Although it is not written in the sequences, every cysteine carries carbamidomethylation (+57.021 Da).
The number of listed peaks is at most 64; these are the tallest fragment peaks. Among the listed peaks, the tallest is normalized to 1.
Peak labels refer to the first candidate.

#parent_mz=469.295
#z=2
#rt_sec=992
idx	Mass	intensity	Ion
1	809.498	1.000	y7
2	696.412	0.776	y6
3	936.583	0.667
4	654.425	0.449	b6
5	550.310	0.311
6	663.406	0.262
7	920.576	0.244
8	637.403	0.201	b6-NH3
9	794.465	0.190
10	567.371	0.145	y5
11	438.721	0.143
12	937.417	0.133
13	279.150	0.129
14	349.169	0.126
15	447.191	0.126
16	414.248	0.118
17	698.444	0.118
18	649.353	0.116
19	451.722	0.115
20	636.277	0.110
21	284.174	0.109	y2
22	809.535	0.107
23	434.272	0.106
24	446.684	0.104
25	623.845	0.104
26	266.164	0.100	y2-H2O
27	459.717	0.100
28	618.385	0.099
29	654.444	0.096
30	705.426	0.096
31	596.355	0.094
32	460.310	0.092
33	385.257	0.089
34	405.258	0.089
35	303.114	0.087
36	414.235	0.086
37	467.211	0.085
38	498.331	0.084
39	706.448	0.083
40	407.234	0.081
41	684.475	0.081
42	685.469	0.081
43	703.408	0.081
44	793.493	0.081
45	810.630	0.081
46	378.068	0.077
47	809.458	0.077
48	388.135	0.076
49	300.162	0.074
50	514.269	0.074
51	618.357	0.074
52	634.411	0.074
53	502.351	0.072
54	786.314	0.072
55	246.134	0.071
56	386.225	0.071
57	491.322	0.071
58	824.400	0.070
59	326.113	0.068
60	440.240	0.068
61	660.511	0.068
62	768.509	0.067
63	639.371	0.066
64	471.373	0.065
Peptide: KLEGLIHK (probable)
Molecular formula: C43H76N12O11; Monoisotopic mass: 936.5757 Da; Share of listed intensity explained: 30%; Measured neutral mass: 936.575 Da

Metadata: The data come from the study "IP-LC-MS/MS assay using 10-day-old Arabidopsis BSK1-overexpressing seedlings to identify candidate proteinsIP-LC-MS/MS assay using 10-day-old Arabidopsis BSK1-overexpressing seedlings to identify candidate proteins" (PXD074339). The origin of the sample is Arabidopsis thaliana. Conditions of this sample: material: seedlings; time: 10 days; extract: anti-GFP immunoprecipitation. enzyme=trypsin. Peptides were fragmented with CID and the spectra were recorded on timsTOF Pro.